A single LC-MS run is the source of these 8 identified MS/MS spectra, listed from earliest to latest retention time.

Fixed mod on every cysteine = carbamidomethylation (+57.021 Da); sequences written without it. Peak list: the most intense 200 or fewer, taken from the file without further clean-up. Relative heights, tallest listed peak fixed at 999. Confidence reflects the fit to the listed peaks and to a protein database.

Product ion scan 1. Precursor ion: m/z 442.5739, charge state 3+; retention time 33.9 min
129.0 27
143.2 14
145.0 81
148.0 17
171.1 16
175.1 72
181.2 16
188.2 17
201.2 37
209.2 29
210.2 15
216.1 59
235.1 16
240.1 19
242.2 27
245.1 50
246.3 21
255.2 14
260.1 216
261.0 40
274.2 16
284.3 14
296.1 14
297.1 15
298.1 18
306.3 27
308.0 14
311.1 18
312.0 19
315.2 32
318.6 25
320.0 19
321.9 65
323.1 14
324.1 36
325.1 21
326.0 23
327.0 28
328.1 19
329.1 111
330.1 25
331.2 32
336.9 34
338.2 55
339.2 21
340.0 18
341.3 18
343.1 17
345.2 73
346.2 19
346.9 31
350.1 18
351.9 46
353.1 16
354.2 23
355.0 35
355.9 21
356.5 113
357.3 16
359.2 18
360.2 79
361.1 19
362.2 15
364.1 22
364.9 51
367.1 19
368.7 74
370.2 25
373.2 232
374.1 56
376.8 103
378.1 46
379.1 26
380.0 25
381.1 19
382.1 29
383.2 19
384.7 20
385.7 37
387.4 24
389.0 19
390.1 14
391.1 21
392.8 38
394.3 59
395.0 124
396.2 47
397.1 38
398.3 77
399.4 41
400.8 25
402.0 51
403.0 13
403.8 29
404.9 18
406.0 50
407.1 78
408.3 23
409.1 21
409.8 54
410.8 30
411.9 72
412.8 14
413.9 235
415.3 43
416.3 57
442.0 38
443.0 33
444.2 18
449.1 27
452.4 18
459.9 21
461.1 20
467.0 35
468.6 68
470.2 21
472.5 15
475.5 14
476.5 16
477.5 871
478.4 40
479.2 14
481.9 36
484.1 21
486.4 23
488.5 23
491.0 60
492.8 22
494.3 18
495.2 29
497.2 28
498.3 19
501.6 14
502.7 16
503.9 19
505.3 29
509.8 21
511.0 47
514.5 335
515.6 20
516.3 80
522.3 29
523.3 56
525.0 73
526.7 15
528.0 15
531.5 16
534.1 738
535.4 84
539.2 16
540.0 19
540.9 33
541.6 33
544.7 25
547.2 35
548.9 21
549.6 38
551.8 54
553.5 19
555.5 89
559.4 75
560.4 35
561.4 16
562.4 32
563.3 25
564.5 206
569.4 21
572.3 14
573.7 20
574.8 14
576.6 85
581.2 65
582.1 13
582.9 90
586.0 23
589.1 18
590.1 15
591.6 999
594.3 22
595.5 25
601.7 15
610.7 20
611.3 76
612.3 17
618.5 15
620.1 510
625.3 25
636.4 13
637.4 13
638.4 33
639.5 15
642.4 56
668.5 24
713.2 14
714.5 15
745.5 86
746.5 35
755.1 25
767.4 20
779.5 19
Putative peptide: SGDIAHWKAGKR
Posterior probability: 99%
Modifications: none | Theoretical neutral mass: 1324.7000 Da | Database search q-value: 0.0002 | Residues whose order the peaks leave open: A5-H6, K8-A9, G10-K11
Identified fragments:
m/z 145.0: b2
m/z 260.1: b3
m/z 356.5: y9+++
m/z 360.2: y3
m/z 361.1: y3 isotope
m/z 373.2: b4 or y6++
m/z 413.9: y11+++
m/z 477.5: y8++
m/z 534.1: y9++
m/z 559.4: y5
m/z 560.4: y5 isotope
m/z 576.6: b11++
m/z 581.2: b6
m/z 582.1: b6 isotope
m/z 591.6: y10++
m/z 620.1: y11++
m/z 745.5: y6
m/z 746.5: y6 isotope
m/z 767.4: b7

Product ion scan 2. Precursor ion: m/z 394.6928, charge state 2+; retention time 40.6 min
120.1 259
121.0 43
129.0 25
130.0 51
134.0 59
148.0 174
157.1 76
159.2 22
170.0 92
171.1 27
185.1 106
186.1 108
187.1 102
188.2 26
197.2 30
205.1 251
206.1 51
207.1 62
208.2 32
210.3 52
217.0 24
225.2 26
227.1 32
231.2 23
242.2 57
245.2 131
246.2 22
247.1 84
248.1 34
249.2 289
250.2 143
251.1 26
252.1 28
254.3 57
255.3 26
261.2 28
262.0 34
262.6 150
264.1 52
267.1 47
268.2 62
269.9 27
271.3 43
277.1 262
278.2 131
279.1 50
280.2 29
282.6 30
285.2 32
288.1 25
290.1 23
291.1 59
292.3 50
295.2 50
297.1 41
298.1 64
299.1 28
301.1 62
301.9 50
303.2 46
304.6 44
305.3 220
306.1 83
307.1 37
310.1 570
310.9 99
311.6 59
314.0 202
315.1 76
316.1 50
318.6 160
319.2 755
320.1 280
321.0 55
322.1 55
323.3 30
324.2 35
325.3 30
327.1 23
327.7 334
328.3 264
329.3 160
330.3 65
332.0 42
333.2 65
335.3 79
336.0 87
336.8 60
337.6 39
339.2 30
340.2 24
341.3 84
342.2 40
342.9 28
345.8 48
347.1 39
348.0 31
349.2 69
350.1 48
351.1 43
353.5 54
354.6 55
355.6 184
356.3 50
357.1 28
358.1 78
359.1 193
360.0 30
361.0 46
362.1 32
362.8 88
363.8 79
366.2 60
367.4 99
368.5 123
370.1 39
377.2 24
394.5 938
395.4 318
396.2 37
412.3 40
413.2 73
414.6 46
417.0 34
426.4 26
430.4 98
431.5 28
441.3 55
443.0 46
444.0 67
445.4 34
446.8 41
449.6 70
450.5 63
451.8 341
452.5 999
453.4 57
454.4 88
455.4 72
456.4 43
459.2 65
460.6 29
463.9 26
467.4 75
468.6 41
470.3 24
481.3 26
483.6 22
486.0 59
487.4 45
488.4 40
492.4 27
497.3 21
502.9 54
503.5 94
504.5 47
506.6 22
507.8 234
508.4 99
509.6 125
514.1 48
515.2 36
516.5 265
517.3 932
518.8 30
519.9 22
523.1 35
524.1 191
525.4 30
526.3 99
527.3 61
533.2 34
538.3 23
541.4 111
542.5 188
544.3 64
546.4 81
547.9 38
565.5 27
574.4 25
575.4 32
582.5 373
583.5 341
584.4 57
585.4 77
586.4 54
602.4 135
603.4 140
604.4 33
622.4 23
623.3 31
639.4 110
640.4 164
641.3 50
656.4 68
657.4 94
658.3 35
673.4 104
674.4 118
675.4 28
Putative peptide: VSTAANPE
Posterior probability: 90%
Modifications: none | Theoretical neutral mass: 787.3712 Da | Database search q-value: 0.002 | Residues whose order the peaks leave open: V1-S2, A4-N6
Identified fragments:
m/z 148.0: y1
m/z 245.2: y2
m/z 288.1: b3
m/z 359.1: y3 or b4
m/z 430.4: b5 or y4
m/z 526.3: b6-H2O
m/z 602.4: y6

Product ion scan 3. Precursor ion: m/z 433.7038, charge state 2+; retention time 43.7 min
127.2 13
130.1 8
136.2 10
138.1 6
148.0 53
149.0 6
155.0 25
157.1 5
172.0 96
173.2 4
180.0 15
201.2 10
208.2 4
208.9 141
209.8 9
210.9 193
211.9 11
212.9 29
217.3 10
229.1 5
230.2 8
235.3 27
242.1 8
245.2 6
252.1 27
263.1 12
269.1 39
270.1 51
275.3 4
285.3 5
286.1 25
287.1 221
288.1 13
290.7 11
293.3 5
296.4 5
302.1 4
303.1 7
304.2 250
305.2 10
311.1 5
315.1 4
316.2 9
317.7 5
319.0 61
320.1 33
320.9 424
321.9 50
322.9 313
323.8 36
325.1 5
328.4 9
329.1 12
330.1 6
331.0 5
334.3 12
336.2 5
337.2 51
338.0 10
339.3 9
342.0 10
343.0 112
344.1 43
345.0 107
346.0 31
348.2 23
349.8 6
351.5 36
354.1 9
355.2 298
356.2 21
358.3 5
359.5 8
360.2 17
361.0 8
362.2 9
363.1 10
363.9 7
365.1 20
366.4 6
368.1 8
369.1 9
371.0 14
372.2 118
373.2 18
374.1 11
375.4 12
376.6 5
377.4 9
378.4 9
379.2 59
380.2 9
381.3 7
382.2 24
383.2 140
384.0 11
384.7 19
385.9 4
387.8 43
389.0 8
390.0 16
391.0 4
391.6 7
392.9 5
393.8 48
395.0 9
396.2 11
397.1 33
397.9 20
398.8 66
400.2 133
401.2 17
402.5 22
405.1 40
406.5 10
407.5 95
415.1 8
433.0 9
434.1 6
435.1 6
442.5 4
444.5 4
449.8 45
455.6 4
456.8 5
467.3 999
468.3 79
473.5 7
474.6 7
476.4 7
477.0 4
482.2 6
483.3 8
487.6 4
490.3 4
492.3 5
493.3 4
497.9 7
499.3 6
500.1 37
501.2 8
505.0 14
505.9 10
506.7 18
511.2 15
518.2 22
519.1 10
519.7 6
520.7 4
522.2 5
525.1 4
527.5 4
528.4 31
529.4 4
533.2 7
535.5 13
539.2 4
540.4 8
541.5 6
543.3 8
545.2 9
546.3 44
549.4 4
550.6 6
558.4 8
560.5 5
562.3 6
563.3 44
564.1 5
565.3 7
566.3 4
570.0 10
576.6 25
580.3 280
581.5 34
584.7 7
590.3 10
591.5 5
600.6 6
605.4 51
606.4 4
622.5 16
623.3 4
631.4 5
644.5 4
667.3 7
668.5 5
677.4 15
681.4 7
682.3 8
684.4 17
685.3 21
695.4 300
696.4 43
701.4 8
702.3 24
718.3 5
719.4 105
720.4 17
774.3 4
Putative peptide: GNDLYRE
Posterior probability: 99%
Modifications: none | Theoretical neutral mass: 865.3930 Da | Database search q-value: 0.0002 | Residues whose order the peaks leave open: G1-N2
Identified fragments:
m/z 148.0: y1
m/z 172.0: b2
m/z 269.1: b3-H2O
m/z 270.1: b3-NH3
m/z 286.1: y2-H2O
m/z 287.1: b3
m/z 304.2: y2
m/z 348.2: y5++
m/z 372.2: a4
m/z 382.2: b4-H2O
m/z 383.2: b4-NH3
m/z 384.0: b4-NH3 isotope
m/z 400.2: b4
m/z 401.2: b4 isotope
m/z 467.3: y3
m/z 468.3: y3 isotope
m/z 546.3: b5-NH3
m/z 580.3: y4
m/z 581.5: y4 isotope
m/z 695.4: y5
m/z 696.4: y5 isotope
m/z 702.3: b6-NH3
m/z 719.4: b6
m/z 720.4: b6 isotope

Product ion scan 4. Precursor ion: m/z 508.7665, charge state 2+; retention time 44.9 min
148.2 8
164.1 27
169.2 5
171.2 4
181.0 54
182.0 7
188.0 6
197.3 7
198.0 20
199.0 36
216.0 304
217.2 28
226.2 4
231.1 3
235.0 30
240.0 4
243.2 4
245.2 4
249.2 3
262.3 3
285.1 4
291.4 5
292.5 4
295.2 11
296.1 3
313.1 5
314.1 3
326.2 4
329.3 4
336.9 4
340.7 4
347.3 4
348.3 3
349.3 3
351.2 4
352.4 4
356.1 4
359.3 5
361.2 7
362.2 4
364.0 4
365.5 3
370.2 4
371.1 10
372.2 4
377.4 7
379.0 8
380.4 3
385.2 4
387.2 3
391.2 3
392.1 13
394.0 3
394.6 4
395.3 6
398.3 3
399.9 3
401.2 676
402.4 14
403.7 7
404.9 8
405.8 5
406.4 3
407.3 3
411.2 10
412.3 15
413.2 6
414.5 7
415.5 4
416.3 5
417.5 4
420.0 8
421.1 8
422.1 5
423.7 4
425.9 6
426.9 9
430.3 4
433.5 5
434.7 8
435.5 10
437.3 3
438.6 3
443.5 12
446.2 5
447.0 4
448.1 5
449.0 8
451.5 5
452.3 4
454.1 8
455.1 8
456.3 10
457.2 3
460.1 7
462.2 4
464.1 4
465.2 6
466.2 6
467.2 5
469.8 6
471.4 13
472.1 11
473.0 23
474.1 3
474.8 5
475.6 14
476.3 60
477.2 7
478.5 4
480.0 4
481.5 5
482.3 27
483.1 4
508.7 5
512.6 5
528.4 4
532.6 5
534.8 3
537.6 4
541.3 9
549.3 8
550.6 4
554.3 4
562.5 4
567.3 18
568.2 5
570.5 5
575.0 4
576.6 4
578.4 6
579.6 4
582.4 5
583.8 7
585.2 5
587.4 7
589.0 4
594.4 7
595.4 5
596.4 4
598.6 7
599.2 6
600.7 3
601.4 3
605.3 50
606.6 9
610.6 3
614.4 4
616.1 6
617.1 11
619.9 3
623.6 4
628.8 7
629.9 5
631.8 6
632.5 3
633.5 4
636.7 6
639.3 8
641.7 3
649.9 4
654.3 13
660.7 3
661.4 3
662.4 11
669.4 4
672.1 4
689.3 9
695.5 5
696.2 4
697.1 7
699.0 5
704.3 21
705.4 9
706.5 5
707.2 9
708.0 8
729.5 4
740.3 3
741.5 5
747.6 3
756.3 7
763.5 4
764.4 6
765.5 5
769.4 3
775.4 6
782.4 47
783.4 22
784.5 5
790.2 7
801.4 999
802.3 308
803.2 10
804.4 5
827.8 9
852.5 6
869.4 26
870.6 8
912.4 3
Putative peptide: SQPVEKISE
Posterior probability: 99%
Modifications: none | Theoretical neutral mass: 1015.5186 Da | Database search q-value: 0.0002 | Residues whose order the peaks leave open: S1-Q2, K6-I7
Identified fragments:
m/z 198.0: b2-H2O
m/z 199.0: b2-NH3
m/z 216.0: b2
m/z 235.0: y2
m/z 401.2: y7++
m/z 476.3: y4
m/z 477.2: y4 isotope
m/z 605.3: y5
m/z 704.3: y6
m/z 705.4: y6 isotope
m/z 782.4: b7
m/z 801.4: y7
m/z 802.3: y7 isotope
m/z 869.4: b8

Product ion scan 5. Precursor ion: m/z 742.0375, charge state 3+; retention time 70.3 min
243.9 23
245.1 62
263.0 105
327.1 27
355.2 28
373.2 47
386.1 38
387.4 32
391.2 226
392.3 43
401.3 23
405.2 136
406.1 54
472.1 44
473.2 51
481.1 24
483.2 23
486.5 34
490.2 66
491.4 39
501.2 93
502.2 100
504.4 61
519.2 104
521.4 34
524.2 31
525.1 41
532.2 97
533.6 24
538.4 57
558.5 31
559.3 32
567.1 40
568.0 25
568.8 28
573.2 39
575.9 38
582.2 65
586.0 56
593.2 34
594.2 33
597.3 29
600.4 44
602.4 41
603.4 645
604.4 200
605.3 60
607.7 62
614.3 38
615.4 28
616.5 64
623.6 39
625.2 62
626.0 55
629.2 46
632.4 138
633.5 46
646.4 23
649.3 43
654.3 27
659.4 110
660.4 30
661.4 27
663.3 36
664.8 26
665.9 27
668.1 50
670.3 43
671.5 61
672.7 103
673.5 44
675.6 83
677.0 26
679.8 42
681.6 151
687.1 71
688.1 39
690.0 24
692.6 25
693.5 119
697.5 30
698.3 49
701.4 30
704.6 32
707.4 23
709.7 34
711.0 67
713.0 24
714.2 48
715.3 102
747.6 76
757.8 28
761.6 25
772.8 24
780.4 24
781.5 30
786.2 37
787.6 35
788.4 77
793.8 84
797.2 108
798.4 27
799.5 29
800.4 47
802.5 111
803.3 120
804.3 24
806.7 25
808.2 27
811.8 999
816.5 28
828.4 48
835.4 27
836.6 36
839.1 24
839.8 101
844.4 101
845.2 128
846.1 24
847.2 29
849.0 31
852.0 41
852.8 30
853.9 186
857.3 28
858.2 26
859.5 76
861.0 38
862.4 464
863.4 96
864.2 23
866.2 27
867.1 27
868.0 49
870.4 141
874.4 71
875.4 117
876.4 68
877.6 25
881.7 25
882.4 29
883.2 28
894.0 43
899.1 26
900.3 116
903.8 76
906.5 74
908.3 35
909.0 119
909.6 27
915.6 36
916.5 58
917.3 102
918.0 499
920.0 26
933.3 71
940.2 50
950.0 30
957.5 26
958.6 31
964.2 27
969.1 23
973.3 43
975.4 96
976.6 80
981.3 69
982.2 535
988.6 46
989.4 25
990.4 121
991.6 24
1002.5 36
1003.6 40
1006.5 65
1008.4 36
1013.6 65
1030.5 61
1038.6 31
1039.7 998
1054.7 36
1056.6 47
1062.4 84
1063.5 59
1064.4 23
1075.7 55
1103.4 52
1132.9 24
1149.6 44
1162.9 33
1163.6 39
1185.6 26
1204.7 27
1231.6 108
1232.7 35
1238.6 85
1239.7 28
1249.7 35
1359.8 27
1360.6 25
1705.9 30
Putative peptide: VVKYIPSSNSSSIDDIQKDE
Posterior probability: 99%
Modifications: none | Theoretical neutral mass: 2223.0907 Da | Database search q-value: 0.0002 | Residues whose order the peaks leave open: V1-I5, P6-S7, S8-N9, D19-E20
Identified fragments:
m/z 263.0: y2
m/z 391.2: y3
m/z 392.3: y3 isotope
m/z 501.2: y4-H2O
m/z 502.2: y4-NH3
m/z 519.2: y4
m/z 532.2: y9++
m/z 603.4: b5
m/z 604.4: b5 isotope
m/z 632.4: y5
m/z 633.5: y5 isotope
m/z 787.6: b7
m/z 797.2: b15++
m/z 802.5: y15-H2O++
m/z 811.8: y15++
m/z 844.4: y7-H2O or b16-H2O++
m/z 853.9: b16++
m/z 862.4: y7
m/z 863.4: y7 isotope
m/z 975.4: y8
m/z 988.6: b9
m/z 1062.4: y9
m/z 1063.5: y9 isotope
m/z 1075.7: b10
m/z 1149.6: y10
m/z 1231.6: b12-H2O
m/z 1232.7: b12-H2O isotope
m/z 1249.7: b12
m/z 1705.9: b16

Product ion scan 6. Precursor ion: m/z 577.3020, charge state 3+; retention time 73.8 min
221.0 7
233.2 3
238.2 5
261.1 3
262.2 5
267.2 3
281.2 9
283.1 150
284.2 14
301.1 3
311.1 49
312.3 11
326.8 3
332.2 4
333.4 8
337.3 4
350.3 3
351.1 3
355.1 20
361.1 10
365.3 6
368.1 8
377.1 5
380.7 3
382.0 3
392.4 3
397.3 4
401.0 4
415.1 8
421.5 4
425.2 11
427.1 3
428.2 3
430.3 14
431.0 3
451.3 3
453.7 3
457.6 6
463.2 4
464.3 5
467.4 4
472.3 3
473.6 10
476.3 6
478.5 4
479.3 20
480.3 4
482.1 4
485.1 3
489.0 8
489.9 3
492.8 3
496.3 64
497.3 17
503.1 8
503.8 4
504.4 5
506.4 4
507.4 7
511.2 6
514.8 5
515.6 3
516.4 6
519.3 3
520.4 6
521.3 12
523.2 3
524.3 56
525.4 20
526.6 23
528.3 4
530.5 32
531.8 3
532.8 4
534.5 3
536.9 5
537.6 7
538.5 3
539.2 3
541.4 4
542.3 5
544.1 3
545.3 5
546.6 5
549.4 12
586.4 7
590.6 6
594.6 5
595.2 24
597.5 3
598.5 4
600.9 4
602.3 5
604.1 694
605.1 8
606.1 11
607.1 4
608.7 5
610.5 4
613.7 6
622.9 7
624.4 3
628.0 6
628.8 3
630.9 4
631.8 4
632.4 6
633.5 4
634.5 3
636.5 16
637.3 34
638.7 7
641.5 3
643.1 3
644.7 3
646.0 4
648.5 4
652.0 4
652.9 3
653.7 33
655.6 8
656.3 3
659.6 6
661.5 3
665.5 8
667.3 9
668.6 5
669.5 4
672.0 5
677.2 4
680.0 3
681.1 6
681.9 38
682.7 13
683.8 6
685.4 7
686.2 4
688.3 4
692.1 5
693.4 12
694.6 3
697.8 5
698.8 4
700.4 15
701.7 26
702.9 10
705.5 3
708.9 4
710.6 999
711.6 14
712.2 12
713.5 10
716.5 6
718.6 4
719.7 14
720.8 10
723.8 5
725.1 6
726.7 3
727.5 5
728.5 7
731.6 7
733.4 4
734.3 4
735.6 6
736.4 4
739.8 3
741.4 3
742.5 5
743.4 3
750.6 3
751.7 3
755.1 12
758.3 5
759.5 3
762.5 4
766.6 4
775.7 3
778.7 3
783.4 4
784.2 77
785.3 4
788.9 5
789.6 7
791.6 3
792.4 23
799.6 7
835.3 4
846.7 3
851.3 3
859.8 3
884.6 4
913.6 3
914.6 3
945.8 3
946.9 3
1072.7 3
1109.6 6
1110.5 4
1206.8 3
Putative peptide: YFGGVPPVNVSHKSLE
Posterior probability: 90%
Modifications: none | Theoretical neutral mass: 1728.8835 Da | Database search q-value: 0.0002 | Residues whose order the peaks leave open: P6-L15
Identified fragments:
m/z 283.1: a2
m/z 311.1: b2
m/z 496.3: a5
m/z 524.3: b5
m/z 525.4: b5 isotope
m/z 604.1: y11++
m/z 653.7: y12++
m/z 681.9: y13++
m/z 710.6: y14++
m/z 784.2: y15++
m/z 792.4: b15++

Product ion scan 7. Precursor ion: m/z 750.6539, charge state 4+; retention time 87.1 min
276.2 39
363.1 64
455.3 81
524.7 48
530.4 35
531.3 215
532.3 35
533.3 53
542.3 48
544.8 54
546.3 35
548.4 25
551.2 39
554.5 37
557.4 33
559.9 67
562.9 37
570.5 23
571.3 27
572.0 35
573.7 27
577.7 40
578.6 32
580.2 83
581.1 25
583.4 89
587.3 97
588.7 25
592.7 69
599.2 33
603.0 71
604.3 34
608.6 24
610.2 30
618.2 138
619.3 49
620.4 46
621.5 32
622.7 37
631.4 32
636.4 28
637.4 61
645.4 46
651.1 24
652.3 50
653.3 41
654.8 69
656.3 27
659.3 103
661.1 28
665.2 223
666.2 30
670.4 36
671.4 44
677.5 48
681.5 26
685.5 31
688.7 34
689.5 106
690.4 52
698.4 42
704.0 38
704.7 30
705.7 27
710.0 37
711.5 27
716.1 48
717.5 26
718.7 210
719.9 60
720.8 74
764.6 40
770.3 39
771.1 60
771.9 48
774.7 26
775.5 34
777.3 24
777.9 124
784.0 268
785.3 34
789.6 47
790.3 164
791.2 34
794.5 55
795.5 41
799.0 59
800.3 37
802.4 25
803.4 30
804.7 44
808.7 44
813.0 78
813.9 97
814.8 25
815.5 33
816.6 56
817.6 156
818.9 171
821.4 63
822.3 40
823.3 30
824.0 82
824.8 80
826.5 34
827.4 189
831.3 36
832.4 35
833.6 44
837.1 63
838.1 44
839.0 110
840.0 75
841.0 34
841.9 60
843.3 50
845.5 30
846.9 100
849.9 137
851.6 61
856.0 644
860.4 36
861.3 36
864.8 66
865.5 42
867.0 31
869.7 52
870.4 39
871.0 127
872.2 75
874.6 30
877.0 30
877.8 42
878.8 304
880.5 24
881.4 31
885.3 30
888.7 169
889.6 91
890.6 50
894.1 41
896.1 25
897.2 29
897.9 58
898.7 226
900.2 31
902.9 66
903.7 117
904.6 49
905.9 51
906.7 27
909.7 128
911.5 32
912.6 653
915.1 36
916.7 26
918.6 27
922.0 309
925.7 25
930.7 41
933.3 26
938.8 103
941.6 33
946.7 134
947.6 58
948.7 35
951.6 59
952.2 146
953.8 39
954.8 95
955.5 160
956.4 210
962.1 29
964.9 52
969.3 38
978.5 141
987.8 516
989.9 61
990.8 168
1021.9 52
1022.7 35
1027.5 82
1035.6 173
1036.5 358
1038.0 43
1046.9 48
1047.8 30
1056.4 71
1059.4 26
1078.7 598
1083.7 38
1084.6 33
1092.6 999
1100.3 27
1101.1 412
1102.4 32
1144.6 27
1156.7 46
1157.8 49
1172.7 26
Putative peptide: RVCDQMVGLIRPGAVGISCIKGVAVSKE
Posterior probability: 99%
Modifications: only the fixed ones | Theoretical neutral mass: 2998.5878 Da | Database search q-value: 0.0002 | Residues whose order the peaks leave open: R1-D4, V7-I10, P12-A14, V15-S18, G22-V23, A24-S26, K27-E28
Identified fragments:
m/z 276.2: y2
m/z 531.3: b4
m/z 532.3: b4 isotope
m/z 533.3: y5
m/z 659.3: b5
m/z 665.2: b11++
m/z 689.5: y7
m/z 690.4: y7 isotope
m/z 777.9: b14++
m/z 790.3: b6
m/z 791.2: b6 isotope
m/z 817.6: y8
m/z 824.0: y24+++
m/z 827.4: b15++ or y17-H2O++
m/z 946.7: b18-H2O++ or b8
m/z 955.5: b18++
m/z 1035.6: b19++
m/z 1172.7: b10

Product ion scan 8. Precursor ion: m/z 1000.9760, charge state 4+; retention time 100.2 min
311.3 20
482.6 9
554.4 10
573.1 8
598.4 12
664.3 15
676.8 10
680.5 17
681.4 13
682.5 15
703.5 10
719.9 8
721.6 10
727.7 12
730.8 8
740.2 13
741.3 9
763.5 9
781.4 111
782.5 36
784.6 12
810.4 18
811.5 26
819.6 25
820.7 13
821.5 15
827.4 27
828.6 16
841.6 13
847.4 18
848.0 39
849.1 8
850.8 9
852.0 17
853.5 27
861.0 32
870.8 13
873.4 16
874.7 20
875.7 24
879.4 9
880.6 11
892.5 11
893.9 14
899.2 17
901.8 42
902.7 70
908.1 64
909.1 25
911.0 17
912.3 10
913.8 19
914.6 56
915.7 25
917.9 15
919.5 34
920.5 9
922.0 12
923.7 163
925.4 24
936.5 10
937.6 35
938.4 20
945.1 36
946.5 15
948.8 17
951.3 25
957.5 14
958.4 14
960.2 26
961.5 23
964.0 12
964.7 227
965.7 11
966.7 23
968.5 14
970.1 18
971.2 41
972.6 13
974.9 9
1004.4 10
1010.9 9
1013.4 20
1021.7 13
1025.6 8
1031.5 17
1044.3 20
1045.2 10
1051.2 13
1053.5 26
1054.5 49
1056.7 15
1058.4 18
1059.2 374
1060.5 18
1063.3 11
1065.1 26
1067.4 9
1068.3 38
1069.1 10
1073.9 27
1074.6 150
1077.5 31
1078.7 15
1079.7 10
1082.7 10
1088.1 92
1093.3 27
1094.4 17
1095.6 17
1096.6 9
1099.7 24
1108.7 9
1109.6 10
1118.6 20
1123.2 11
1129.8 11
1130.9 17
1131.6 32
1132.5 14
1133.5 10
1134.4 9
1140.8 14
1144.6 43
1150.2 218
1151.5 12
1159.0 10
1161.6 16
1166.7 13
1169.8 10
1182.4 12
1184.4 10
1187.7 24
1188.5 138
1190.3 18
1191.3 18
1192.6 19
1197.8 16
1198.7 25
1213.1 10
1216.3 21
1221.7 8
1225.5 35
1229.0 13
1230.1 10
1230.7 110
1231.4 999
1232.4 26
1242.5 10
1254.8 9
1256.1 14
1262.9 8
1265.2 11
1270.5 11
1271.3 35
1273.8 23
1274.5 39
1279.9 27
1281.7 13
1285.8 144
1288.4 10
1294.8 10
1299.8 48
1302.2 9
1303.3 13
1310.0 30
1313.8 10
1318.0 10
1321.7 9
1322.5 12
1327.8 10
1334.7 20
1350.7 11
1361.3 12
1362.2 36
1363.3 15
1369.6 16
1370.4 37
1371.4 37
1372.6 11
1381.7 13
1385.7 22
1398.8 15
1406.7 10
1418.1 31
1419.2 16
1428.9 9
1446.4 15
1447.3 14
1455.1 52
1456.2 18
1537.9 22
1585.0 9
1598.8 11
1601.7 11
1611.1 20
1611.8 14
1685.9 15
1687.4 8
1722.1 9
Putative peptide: HALSSWVPSQPAVNFVKPQIEDDAQSDARSWNEYE
Posterior probability: 99%
Modifications: none | Theoretical neutral mass: 3999.8664 Da | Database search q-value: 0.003 | Residues whose order the peaks leave open: H1-V7, P8-V16, K17-D22, A24-D27, A28-R29, W31-E33
Identified fragments:
m/z 781.4: b7
m/z 782.5: b7 isotope
m/z 827.4: y6
m/z 861.0: b16++
m/z 964.7: b18-H2O++ or y16++
m/z 1054.5: y8
m/z 1059.2: b29+++
m/z 1074.6: y28+++
m/z 1088.1: b30+++
m/z 1216.3: b22++
m/z 1231.4: b33+++
m/z 1273.8: b23++
m/z 1285.8: b34+++

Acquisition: Taxon: Schizosaccharomyces pombe OY26. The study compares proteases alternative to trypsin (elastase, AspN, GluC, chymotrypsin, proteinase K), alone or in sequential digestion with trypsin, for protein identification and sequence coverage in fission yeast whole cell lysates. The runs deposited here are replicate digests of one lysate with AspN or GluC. The sample: strain: oy26; material: whole cell lysate; extract: in-gel digest with GluC. The digesting enzyme was Glu-C. For these measurements the instrument was LTQ Orbitrap Elite and fragmentation was done by CID. Low-resolution MS/MS; allow 0.5 m/z on fragment masses.